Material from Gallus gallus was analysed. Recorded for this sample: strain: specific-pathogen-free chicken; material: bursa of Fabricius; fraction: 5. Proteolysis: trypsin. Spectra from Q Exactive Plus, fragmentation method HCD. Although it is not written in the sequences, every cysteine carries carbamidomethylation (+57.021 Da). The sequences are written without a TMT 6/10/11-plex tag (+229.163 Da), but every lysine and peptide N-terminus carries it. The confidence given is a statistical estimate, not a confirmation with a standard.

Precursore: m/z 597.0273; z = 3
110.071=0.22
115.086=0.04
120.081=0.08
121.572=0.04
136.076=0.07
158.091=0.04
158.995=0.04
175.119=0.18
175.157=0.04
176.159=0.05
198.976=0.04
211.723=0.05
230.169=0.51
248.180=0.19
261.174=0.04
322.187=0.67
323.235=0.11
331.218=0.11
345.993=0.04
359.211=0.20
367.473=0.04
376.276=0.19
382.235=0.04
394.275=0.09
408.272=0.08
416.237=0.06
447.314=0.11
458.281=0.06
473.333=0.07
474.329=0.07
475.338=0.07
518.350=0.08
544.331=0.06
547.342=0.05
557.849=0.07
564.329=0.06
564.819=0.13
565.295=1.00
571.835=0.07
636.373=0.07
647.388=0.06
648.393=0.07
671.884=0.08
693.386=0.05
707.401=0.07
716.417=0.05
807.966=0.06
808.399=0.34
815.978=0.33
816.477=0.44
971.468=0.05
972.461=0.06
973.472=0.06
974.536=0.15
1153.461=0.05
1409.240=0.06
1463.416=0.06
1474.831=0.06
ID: EVKPTEEAAK [very strong]
Formula: C71[13C]12H140N15[15N]3O24 | Share of listed intensity explained: 24% | Bonds covered: 7 of 9 | Species: Gallus gallus | Measured neutral mass: 1788.060 Da
Peak annotations:
230.169 → whole tag
359.211 → b1
376.276 → y1
974.536 → y7
447.314 → y2
331.218 → a1
518.350 → y3
671.884 → b8++
408.272 → b3++
636.373 → b7++
707.401 → b9++
458.281 → b2
647.388 → y4